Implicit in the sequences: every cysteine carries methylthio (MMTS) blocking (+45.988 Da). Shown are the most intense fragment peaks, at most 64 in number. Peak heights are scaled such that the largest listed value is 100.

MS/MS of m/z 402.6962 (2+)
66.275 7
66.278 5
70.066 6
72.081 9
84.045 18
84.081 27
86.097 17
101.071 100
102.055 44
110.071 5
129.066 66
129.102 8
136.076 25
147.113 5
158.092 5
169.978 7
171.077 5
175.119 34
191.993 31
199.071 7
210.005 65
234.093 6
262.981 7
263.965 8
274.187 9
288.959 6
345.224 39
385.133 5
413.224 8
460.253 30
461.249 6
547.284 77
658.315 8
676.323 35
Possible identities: {"GAESDAVR": "99%"}
Mods: none
Molecular formula: C31H53N11O14
Calculated mass: 803.3773 Da
Backbone bonds with an ion: 6 of 7
Ions assigned: 175.119 y1; 274.187 y2; 345.224 y3; 460.253 y4; 547.284 y5; 676.323 y6; 129.066 b2; 158.092 y1-NH3; 658.315 y6-H2O; 101.071 a2; 72.081 immonium V; 84.045 immonium E-H2O; 102.055 immonium E

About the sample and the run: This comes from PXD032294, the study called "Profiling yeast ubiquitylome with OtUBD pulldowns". The sample was sourced from Saccharomyces cerevisiae. Sample details: material: whole cell lysate, affinity pulldown eluate; medium: YPD; time: mid-exponential phase. Digestion enzyme: trypsin. MS/MS acquired on Q Exactive.